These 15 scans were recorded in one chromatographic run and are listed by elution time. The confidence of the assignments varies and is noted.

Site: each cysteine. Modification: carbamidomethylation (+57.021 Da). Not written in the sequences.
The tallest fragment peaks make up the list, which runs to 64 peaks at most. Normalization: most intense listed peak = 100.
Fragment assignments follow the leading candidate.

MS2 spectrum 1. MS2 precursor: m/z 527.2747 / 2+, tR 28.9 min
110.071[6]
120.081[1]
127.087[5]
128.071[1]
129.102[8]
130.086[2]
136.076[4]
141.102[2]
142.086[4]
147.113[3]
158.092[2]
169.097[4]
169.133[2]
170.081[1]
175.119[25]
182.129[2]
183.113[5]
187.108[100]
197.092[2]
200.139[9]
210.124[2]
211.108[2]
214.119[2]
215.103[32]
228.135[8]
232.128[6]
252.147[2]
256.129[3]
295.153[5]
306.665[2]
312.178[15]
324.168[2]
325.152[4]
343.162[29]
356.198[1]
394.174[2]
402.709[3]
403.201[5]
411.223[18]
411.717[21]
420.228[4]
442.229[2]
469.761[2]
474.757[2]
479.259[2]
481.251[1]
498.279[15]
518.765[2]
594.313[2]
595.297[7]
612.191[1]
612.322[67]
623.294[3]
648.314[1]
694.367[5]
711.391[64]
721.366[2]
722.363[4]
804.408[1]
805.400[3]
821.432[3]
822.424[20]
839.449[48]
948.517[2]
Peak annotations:
110.071 imm H
158.092 y1-NH3
175.119 y1
187.108 a2
197.092 b2-H2O
200.139 int. VQ-CO
214.119 int. VN
215.103 b2
228.135 int. VQ
295.153 y2-NH3
306.665 y5^2
312.178 y2
324.168 int. SVH
325.152 b3-H2O
343.162 b3
356.198 y6^2
411.223 y7-H2O^2
411.717 y7-NH3^2
420.228 y7^2
442.229 b4
469.761 y8^2
481.251 y4-NH3
498.279 y4
518.765 parent-NH3^2
594.313 y5-H2O
595.297 y5-NH3
612.322 y5
694.367 y6-NH3
711.391 y6
821.432 y7-H2O
822.424 y7-NH3
839.449 y7
Proposed peptide: DVQVNSVHR (very strong, 99%)
Calculated mass: 1052.5363 Da | Precursor error: -1.4 ppm | From protein: Hemolymph juvenile hormone binding protein (A0A8R1WFH9) | Measured neutral mass: 1052.535 Da

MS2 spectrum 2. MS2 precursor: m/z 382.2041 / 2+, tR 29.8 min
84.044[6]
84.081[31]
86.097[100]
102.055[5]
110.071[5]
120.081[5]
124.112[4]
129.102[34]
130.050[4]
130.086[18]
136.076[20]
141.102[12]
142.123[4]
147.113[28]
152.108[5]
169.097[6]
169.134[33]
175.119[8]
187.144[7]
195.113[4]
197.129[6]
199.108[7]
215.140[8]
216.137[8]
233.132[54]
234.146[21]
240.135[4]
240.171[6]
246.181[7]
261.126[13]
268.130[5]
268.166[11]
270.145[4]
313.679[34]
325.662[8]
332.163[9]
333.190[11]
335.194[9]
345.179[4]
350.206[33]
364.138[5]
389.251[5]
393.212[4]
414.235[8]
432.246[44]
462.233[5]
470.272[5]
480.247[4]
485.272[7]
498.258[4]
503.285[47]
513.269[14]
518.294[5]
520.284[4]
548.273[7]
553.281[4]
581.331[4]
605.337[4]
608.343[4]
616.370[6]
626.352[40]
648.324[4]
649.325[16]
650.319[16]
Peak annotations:
84.081 imm K-NH3
86.097 imm L/I
129.102 y1-H2O
130.086 y1-NH3
141.102 int. AP-CO
147.113 y1
169.097 int. AP
197.129 b2-CH4SO
199.108 int. PT
216.137 y2-H2O
233.132 a2
234.146 y2
261.126 b2
268.166 b3-CH4SO
270.145 int. APT
332.163 b3
335.194 y3
350.206 parent-CH4SO^2
414.235 y4-H2O
432.246 y4
485.272 y5-H2O
503.285 y5
616.370 y6
Proposed peptide: M[+15.9949]IAPTSK (very strong, 99%)
Calculated mass: 762.3946 Da | Precursor error: -1.2 ppm | From protein: Egg-specific protein (693022, Q17219) | Measured neutral mass: 762.394 Da

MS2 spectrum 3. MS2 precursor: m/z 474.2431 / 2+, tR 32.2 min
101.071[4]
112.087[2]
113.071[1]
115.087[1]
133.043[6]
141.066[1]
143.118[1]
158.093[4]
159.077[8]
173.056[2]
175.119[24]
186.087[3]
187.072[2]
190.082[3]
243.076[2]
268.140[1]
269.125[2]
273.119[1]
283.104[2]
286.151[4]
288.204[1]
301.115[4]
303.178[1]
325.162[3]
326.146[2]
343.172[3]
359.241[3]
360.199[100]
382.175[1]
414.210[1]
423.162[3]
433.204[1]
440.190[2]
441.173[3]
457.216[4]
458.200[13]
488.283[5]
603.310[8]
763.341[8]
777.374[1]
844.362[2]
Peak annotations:
112.087 imm R-NH3
143.118 a2
158.093 y1-NH3
175.119 y1
777.374 y7
Proposed peptide: VAADISESR (moderate, 65%)
Measured neutral mass: 946.472 Da

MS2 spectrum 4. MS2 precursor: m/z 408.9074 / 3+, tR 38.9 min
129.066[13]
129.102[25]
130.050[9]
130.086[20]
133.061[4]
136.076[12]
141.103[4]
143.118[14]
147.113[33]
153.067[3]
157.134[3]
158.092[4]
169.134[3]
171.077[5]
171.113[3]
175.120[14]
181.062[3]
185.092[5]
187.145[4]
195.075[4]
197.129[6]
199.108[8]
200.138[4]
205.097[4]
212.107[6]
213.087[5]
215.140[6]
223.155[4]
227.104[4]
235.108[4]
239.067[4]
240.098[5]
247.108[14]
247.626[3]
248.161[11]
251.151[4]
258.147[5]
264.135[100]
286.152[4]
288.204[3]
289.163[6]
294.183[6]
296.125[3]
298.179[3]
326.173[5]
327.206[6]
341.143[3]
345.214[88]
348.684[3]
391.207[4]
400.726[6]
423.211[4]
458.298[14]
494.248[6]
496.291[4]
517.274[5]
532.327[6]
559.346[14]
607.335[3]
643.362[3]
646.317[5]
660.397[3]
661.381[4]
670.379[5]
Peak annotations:
129.102 y1-H2O
130.086 y1-NH3
147.113 y1
212.107 b3^2
247.626 b4^2
286.152 b2
423.211 b3
494.248 b4
607.335 b5
Proposed peptide: REHALISGTIK (strong, 90%)
Calculated mass: 1223.6986 Da | Precursor error: +1.4 ppm | From protein: Elongin-C (732948, A0A8R2HSB7) | Measured neutral mass: 1223.700 Da

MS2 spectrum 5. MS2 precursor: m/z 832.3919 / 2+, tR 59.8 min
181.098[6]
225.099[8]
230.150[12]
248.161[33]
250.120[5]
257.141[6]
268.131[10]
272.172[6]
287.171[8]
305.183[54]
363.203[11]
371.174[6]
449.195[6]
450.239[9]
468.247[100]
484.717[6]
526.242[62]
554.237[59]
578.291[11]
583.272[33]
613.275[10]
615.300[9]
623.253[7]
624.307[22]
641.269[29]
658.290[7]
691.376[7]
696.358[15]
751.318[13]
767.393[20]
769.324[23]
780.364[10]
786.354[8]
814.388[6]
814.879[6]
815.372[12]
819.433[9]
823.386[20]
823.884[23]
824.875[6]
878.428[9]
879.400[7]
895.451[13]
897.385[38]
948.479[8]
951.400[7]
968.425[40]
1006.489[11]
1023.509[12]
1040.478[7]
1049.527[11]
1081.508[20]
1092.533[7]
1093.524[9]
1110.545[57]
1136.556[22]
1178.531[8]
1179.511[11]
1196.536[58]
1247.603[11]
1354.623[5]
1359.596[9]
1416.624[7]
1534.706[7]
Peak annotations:
225.099 int. HS
230.150 y2-H2O
248.161 y2
287.171 y3-H2O
305.183 y3
449.195 b8^2
450.239 y4-H2O
468.247 y4
484.717 b9^2
526.242 a5
554.237 b5
583.272 y5
613.275 a6
615.300 y11-H2O^2
623.253 b6-H2O
624.307 y11^2
641.269 b6
696.358 y6
751.318 b7-H2O
767.393 y7
769.324 b7
823.386 parent-H2O^2
823.884 parent-NH3^2
878.428 y8-NH3
895.451 y8
897.385 b8
951.400 b9-NH3
968.425 b9
1006.489 y9-NH3
1023.509 y9
1081.508 b10
1092.533 y10-H2O
1093.524 y10-NH3
1110.545 y10
1178.531 b11-H2O
1179.511 b11-NH3
1196.536 b11
1247.603 y11
1359.596 b12
1416.624 b13
Proposed peptide: [-17.0265]-QGTFHSQQALDYGTK (very strong, 99%)
Calculated mass: 1662.7638 Da | Precursor error: +3.3 ppm | From protein: Succinate--CoA ligase [ADP/GDP-forming] subunit alpha, mitochondrial (101739881, A0A8R2HNR7) | Measured neutral mass: 1662.769 Da

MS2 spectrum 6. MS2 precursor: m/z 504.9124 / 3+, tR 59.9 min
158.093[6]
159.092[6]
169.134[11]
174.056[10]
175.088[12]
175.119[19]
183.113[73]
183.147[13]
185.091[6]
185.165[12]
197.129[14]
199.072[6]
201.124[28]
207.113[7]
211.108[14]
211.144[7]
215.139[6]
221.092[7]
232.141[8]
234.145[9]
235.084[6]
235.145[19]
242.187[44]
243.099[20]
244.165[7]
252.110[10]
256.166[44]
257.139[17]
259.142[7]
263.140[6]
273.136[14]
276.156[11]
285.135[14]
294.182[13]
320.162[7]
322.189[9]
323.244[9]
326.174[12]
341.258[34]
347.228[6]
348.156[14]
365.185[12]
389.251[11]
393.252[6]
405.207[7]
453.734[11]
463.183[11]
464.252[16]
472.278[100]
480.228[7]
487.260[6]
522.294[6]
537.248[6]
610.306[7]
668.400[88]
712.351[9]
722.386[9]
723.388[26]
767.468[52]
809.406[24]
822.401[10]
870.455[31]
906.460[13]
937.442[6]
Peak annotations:
234.145 y2
235.145 a2
263.140 b2
320.162 b3
347.228 y3
405.207 y7^2
453.734 y8^2
712.351 y6
809.406 y7
906.460 y8
Proposed peptide: VYGASEPPSYDLSK (strong, 90%)
Calculated mass: 1511.7144 Da | Precursor error: +0.6 ppm | From protein: Egg-specific protein (693022, Q17219) | Measured neutral mass: 1511.715 Da
Further peaks fit a co-eluting peptide: IKVPVPVEK [z=2] - b2 242.187, y2 276.156, b3 341.258, y4 472.278, y6 668.400, y7 767.468

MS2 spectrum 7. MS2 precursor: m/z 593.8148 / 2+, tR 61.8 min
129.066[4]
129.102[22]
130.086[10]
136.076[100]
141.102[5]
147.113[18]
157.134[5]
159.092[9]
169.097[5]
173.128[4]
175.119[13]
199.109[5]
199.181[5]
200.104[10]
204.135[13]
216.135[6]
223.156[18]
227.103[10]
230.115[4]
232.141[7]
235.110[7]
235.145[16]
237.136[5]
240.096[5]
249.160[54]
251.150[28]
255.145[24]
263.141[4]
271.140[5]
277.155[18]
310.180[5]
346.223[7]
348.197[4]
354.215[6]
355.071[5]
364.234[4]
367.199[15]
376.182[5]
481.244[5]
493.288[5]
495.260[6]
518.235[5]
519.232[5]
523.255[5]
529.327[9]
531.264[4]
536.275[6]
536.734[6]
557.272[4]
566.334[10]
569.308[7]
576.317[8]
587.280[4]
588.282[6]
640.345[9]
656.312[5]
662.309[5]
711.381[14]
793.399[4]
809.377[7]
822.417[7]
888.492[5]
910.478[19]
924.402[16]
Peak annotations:
136.076 imm Y
230.115 int. AAS
237.136 y2-H2O
249.160 a2
255.145 y2
271.140 int. AQA
277.155 b2
348.197 b3
354.215 y3
569.308 y5
640.345 y6
711.381 y7
822.417 y8-NH3
910.478 y9
Proposed peptide: YIAQAASQVHV (very strong, 99%)
Calculated mass: 1185.6142 Da | Precursor error: +0.7 ppm | Measured neutral mass: 1185.615 Da

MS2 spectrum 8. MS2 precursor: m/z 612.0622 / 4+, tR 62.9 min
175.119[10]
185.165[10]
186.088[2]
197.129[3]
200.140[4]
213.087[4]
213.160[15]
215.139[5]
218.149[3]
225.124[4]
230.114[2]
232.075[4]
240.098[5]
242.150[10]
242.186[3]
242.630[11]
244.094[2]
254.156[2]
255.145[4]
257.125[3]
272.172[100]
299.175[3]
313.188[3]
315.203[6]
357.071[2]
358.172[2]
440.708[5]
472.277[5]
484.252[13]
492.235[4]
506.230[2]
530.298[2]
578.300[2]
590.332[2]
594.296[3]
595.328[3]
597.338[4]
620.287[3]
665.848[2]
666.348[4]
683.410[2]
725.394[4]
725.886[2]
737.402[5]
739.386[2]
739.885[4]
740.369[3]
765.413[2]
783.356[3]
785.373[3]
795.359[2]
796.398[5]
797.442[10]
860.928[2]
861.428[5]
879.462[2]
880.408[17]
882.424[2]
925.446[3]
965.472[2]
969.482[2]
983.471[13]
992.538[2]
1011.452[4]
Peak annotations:
175.119 y1
200.140 int. AK
213.087 int. PD
225.124 b2-NH3
242.150 b2
242.186 int. KL
242.630 y4^2
244.094 int. EN
255.145 y2-NH3
272.172 y2
299.175 y5^2
313.188 b3
484.252 y4
597.338 y5
665.848 b12^2
683.410 b6
725.394 y6
739.386 b13^2
739.885 b13^2 13C
796.398 b14^2
860.928 b15^2
Proposed peptide: LQAKLENPQHGNFNEQLPDPR (very strong, 99%)
Calculated mass: 2444.2197 Da | Precursor error: +0.0 ppm | Measured neutral mass: 2444.220 Da

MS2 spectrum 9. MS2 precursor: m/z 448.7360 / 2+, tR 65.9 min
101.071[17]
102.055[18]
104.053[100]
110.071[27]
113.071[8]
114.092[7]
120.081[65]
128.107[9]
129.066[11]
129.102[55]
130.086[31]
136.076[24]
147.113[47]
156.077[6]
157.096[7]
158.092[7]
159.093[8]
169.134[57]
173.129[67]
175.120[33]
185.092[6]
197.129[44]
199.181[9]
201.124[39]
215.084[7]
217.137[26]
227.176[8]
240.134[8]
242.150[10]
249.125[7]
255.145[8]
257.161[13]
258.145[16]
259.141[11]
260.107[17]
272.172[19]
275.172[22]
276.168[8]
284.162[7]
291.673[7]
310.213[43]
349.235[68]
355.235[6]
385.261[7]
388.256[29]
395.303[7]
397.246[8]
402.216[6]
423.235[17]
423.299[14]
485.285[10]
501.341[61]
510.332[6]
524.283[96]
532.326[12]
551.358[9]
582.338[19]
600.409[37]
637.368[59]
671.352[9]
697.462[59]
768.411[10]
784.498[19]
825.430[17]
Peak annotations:
101.071 a2
104.053 imm M
120.081 imm F
129.066 b2
158.092 y1-NH3
175.120 y1
259.141 y2-NH3
260.107 b3
276.168 y2
423.235 y3
524.283 y4
637.368 y5
768.411 y6
825.430 y7
Proposed peptide: AGMITFTR (very strong, 99%)
Calculated mass: 895.4586 Da | Precursor error: -1.3 ppm | From protein: Alcohol dehydrogenase (101745470, A0A8R2AH85) | Measured neutral mass: 895.457 Da
Further peaks fit a co-eluting peptide: ISPVLLQK [z=2] - y1 147.113, b2 201.124, y2 275.172, y3 388.256, b4 397.246, y4 501.341, b5 510.332, y5 600.409, y6 697.462, y7 784.498

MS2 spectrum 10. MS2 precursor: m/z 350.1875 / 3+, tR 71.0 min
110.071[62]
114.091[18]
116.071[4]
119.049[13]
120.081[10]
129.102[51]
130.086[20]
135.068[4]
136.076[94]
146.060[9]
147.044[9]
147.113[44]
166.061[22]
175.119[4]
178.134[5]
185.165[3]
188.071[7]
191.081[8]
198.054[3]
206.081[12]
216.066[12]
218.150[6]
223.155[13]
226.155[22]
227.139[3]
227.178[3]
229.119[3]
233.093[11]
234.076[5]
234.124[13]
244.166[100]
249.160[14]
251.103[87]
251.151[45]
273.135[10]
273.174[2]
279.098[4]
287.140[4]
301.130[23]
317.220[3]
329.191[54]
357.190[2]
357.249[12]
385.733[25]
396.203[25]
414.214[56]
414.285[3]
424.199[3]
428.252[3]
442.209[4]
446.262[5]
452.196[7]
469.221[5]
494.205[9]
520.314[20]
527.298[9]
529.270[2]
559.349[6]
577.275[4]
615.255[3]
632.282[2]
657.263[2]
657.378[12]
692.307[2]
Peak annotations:
110.071 imm H
129.102 y1-H2O
130.086 y1-NH3
136.076 imm Y
147.113 y1
223.155 int. LH-CO
226.155 y2-H2O
227.139 y2-NH3
244.166 y2
251.103 a2
251.151 int. LH
273.135 int. HY-CO
279.098 b2
301.130 int. HY
329.191 y5^2
357.249 y3
385.733 y6^2
414.214 int. YLH
520.314 y4
527.298 int. LHYL
577.275 int. YLHY
657.378 y5
692.307 b5
Proposed peptide: DYLHYLPK (very strong, 99%)
Calculated mass: 1047.5389 Da | Precursor error: +1.7 ppm | Measured neutral mass: 1047.541 Da

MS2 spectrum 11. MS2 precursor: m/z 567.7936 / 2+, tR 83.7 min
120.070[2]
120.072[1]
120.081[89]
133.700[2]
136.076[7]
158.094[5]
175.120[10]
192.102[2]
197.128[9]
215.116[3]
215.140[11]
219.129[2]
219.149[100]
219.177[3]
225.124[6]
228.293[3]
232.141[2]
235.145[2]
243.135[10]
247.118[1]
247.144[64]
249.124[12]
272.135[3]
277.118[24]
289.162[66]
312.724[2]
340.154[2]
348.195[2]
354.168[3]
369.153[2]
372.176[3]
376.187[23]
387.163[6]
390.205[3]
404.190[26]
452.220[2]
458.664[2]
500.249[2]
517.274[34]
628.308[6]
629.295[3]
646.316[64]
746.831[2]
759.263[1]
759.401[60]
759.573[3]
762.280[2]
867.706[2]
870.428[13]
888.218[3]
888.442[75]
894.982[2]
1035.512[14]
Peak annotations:
120.081 imm F
158.094 y1-NH3
175.120 y1
215.116 y2-NH3
215.140 int. EI-CO
219.149 a2
225.124 int. EI-H2O
232.141 y2
243.135 int. EI
247.144 b2
249.124 int. FE-CO
272.135 y3-NH3
277.118 int. FE
289.162 y3
348.195 a3
354.168 int. EIE-H2O
372.176 int. EIE
376.187 b3
387.163 y4-NH3
390.205 int. FEI
404.190 y4
500.249 y5-NH3
517.274 y5
628.308 y6-H2O
629.295 y6-NH3
646.316 y6
759.401 y7
870.428 y8-H2O
888.442 y8
1035.512 y9
Proposed peptide: VFEIEIDGGR (very strong, 99%)
Calculated mass: 1133.5717 Da | Precursor error: +0.8 ppm | Measured neutral mass: 1133.573 Da

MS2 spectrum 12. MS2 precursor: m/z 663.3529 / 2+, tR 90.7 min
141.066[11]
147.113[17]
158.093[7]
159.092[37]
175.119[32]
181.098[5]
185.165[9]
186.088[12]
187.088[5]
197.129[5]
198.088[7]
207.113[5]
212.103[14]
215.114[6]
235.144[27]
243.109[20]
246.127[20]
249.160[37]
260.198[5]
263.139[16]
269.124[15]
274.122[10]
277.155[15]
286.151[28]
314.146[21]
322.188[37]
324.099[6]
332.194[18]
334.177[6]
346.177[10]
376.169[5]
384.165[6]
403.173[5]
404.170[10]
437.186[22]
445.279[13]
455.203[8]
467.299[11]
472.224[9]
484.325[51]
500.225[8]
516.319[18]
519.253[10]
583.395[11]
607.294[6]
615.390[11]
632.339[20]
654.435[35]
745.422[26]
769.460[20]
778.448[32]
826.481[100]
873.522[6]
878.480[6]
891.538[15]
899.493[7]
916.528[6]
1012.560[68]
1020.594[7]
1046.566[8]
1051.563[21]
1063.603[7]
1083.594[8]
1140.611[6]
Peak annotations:
158.093 a3
159.092 imm W
175.119 y1
186.088 b3
197.129 int. VP
215.114 a4
243.109 b4
286.151 a5
314.146 b5
467.299 y4-NH3
484.325 y4
500.225 b6
583.395 y5
654.435 y6
769.460 y7
826.481 y8
1012.560 y9
1083.594 y10
1140.611 y11
Proposed peptide: GGAGAWGDAVPVLR (very strong, 99%)
Calculated mass: 1324.6888 Da | Precursor error: +1.9 ppm | Measured neutral mass: 1324.691 Da

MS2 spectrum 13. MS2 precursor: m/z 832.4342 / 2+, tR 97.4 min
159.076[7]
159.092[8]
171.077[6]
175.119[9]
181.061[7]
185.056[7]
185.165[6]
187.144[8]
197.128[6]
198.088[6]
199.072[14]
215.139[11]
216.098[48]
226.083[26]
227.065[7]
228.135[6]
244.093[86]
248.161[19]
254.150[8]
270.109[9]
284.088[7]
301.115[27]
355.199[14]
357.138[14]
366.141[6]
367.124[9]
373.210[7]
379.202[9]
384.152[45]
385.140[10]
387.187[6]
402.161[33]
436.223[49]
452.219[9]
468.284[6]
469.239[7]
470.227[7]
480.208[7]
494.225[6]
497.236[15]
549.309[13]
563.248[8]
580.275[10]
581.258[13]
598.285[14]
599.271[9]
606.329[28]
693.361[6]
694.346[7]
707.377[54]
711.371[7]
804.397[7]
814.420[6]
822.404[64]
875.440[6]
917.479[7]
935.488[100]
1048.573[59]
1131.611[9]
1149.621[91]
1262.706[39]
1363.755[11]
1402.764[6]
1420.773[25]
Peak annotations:
159.076 int. GT
187.144 int. TL-CO
197.128 int. TL-H2O
215.139 int. TL
216.098 a2
226.083 b2-H2O
227.065 b2-NH3
228.135 int. GIG
244.093 b2
248.161 y2
284.088 b3-NH3
301.115 b3
373.210 int. GTLT
379.202 y3
384.152 b4-H2O
385.140 b4-NH3
387.187 int. IDTG
402.161 b4
436.223 y4
497.236 b5-H2O
549.309 y5
598.285 b6-H2O
599.271 b6-NH3
606.329 y6
707.377 y7
711.371 b7-H2O
804.397 y8-H2O
822.404 y8
917.479 y9-H2O
935.488 y9
1048.573 y10
1131.611 y11-H2O
1149.621 y11
1262.706 y12
1363.755 y13
1402.764 y14-H2O
1420.773 y14
Proposed peptide: NEGTLTIIDTGIGMTK (very strong, 99%)
Calculated mass: 1662.8498 Da | Precursor error: +2.4 ppm | Measured neutral mass: 1662.854 Da

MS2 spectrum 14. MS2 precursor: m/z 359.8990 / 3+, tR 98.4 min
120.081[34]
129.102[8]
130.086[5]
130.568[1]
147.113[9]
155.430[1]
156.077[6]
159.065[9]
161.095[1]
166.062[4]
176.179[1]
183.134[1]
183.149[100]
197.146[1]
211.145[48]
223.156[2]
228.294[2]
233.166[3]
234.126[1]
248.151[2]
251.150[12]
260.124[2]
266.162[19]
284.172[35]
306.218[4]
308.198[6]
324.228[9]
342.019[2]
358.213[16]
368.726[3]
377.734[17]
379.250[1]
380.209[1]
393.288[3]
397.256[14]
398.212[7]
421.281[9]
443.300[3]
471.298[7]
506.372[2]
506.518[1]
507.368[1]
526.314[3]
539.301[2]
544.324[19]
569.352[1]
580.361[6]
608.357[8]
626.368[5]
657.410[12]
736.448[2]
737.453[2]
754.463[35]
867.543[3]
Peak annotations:
120.081 imm F
129.102 y1-H2O
130.086 y1-NH3
147.113 y1
183.149 a2
211.145 b2
223.156 int. IH-CO
251.150 int. IH
266.162 y2-H2O
284.172 y2
306.218 b3-H2O
308.198 int. PLP
324.228 b3
358.213 int. PLF
377.734 y6^2
393.288 a4
397.256 y3
421.281 b4
471.298 int. LPLF
526.314 y4-H2O
544.324 y4
608.357 int. PLFIH
657.410 y5
754.463 y6
867.543 y7
Proposed peptide: LPLPLFIHK (very strong, 99%)
Calculated mass: 1076.6746 Da | Precursor error: +0.5 ppm | From protein: Short-chain dehydrogenase/reductase (BmSDR1, D4Q9I1) | Measured neutral mass: 1076.675 Da

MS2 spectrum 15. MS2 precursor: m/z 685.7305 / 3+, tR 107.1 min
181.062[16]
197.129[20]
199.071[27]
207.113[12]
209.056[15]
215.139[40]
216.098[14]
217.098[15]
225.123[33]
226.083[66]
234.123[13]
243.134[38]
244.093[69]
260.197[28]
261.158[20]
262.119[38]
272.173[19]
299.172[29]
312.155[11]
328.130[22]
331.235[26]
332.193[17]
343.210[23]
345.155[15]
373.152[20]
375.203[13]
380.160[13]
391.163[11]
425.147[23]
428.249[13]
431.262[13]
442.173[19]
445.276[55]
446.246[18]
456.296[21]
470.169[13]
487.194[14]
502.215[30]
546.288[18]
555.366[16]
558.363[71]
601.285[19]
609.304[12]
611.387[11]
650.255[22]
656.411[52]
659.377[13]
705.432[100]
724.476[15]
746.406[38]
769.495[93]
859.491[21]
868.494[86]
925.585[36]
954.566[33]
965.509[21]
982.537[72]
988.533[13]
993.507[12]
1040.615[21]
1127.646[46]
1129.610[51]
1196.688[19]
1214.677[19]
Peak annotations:
261.158 y2
332.193 y3
431.262 y4
546.288 y5
611.387 b5
659.377 y6
724.476 b6
746.406 y7
859.491 y8
954.566 b8
988.533 y9
1196.688 b10
Proposed peptide: KLQIQITELELSLDVANK (strong, 90%)
Calculated mass: 2054.1623 Da | Precursor error: +3.6 ppm | Measured neutral mass: 2054.170 Da

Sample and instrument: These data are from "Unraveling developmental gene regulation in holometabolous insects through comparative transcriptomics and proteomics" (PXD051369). Organism(s): Bombyx mori. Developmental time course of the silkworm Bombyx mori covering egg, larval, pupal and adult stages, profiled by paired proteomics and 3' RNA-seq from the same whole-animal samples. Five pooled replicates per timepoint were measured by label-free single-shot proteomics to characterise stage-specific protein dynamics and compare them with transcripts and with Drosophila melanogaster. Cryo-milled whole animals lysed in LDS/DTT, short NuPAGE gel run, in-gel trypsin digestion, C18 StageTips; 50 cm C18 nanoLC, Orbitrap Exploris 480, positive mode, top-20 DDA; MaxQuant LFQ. Sample conditions: material: whole animal; time: egg, freshly laid (white); stage: egg. The enzyme used for digestion was trypsin. Recorded with HCD fragmentation (instrument: Orbitrap Exploris 480).